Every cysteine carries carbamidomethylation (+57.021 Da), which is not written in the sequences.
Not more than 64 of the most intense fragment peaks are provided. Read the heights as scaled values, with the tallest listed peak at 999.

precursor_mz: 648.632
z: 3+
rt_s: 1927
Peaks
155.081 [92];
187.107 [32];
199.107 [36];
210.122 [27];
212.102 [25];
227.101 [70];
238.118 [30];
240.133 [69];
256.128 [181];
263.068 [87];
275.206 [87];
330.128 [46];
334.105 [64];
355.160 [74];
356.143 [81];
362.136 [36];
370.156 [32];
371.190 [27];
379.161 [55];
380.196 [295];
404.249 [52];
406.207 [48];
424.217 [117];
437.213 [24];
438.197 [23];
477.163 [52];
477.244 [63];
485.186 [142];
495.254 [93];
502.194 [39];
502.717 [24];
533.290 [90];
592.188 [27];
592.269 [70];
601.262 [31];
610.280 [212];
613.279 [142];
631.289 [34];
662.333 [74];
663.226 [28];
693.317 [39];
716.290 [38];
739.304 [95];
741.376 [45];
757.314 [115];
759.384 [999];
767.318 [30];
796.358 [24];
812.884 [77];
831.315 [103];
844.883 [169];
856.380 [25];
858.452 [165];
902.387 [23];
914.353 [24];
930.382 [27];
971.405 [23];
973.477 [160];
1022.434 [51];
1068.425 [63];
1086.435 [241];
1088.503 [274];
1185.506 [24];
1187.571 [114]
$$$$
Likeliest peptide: PGTPAADM[Oxidation]VDDVPEEEKK (confidence 99%)
Mods: oxidation on M8
Theoretical neutral mass: 1942.8830 Da
Explained intensity: 90%
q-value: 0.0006
Observed mass: 1942.874 Da
Order taken from the database: P1-G2
Assigned peaks: y6+ at 759.38, y6++ at 380.20, y9+ at 1088.50, b11+ at 1086.44, b7+ at 610.28, b3+ at 256.13, y15++ at 844.88, y7+ at 858.45, y8+ at 973.48, internal PEEE at 485.19, internal PEEEK at 613.28, b5+ at 424.22, b8+ at 757.31, y10+ at 1187.57, b8-H2O+ at 739.30, b6+ at 495.25, b2+ at 155.08, y4+ at 533.29, internal DM[Oxidation] at 263.07, y2+ at 275.21, internal PEE at 356.14, y15-CH4SO++ at 812.88, internal PAAD at 355.16, y5+ at 662.33, internal PE at 227.10, b7-H2O+ at 592.27, internal PAA at 240.13, internal ADM[Oxidation] at 334.11, b6-H2O+ at 477.24, b11-H2O+ at 1068.43, y3+ at 404.25, internal DM[Oxidation]VD at 477.16, b11-CH4SO+ at 1022.43, b5-H2O+ at 406.21, internal VDD at 330.13, y6-H2O+ at 741.38, internal PAADM[Oxidation] at 502.19, b8-CH4SO+ at 693.32, internal DM[Oxidation]V at 362.14, internal TP at 199.11, internal PAADM[Oxidation]V at 601.26, b3-H2O+ at 238.12, y6-H2O++ at 371.19, b9+ at 856.38, b12+ at 1185.51, y14++ at 796.36, b10+ at 971.41

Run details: Proteolysis was carried out with trypsin. The instrument in this experiment was Orbitrap Fusion Lumos; ions were fragmented by HCD.